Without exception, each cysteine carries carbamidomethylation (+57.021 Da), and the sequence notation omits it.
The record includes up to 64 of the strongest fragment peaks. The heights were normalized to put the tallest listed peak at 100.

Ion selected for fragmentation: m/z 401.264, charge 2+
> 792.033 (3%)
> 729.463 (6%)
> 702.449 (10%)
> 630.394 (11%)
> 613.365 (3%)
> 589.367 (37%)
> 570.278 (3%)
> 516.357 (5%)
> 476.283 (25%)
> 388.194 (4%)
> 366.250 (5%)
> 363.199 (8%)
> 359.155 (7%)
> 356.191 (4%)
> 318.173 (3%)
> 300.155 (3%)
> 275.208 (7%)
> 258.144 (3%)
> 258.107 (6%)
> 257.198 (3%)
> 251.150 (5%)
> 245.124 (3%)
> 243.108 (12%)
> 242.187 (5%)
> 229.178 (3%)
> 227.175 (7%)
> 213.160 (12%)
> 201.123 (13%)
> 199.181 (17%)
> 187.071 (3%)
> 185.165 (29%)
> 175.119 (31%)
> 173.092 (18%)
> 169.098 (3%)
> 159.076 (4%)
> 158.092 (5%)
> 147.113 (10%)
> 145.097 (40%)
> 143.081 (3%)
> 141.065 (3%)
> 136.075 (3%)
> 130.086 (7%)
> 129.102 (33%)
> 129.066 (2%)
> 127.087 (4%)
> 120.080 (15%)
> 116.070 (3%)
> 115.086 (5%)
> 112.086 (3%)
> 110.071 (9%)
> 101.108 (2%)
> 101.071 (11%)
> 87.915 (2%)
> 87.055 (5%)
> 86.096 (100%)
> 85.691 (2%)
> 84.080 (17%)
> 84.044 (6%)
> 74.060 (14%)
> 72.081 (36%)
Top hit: VLILTSR
Assignment confidence: 0.99
PTMs: none; Chemical formula: C36H68N10O10; Bonds covered: 5 of 6; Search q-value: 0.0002; Protein match: Uncharacterized protein (TGME49_258970, S8F418); Position in protein: 1136-1142; Organism: Toxoplasma gondii; Residues whose order the peaks leave open: T5-S6
Marked peaks:
m/z 175.119: y1
m/z 363.199: y3
m/z 476.283: y4
m/z 589.367: y5
m/z 702.449: y6
m/z 213.160: b2
m/z 158.092: y1-NH3
m/z 245.124: y2-NH3
m/z 185.165: a2
m/z 199.181: int LI-CO
m/z 227.175: int LI
m/z 72.081: Imm-V
m/z 74.060: Imm-T
m/z 86.096: Imm-L/I
m/z 112.086: Imm-R-NH3

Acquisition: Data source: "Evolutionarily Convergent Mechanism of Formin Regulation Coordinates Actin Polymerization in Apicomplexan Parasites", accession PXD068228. The sample under study is from Toxoplasma gondii ME49. Experimental condition: strain: ME49; extract: in-gel tryptic digest. Proteins were proteolysed with trypsin. The instrument was Orbitrap Eclipse.